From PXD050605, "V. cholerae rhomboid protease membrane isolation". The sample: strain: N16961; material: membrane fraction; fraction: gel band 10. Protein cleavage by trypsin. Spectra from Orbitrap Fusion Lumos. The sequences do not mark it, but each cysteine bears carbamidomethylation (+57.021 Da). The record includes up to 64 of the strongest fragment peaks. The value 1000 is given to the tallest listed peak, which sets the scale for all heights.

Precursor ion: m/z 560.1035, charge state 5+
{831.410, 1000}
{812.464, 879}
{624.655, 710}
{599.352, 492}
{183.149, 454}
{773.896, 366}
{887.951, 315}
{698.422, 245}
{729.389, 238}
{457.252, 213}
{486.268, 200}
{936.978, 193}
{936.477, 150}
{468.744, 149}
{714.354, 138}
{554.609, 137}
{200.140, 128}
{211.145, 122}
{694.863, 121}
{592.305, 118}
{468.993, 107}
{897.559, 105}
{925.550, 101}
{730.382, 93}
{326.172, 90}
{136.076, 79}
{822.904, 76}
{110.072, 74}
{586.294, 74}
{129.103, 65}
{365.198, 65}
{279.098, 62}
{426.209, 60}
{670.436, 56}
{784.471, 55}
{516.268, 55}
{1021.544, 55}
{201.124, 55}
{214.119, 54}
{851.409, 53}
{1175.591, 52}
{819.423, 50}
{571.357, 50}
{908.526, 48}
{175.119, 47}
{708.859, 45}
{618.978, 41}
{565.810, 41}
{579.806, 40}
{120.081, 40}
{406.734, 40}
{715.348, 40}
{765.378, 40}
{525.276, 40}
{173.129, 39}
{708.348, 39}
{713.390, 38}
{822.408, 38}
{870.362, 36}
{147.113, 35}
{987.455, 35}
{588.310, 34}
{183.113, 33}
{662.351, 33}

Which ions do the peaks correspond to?
831.41 (y15++); 812.46 (b7); 624.66 (y17+++); 599.35 (b5); 183.15 (int LP-CO); 773.90 (y14++); 887.95 (y16++); 698.42 (b6); 457.25 (y4); 486.27 (b4); 936.98 (y17++ M+1); 936.48 (y17++); 714.35 (y6); 554.61 (y15+++); 211.15 (int LP); 694.86 (y12++); 592.31 (y16+++); 897.56 (a8); 925.55 (b8); 730.38 (y13++); 326.17 (int PID); 822.90 (y15-NH3++); 110.07 (immonium H); 586.29 (y5); 426.21 (y7++); 784.47 (a7); 516.27 (y14+++); 214.12 (int VN); 851.41 (y7); 1175.59 (y10); 571.36 (a5); 908.53 (b8-NH3); 175.12 (y1); 406.73 (b7++); 765.38 (y14-NH3++); 822.41 (y15-H2O++); 662.35 (y18+++)

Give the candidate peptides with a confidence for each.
{"TRVELVNLPIDSAGRPNIHQEPQGR": "99%"}

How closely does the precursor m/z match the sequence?
The m/z should be 560.1031 in theory, so the error is +0.7 ppm.

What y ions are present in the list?
y1, y4, y5, y6, y7, y10, y12, y13, y14, y15, y16, y17 and y18.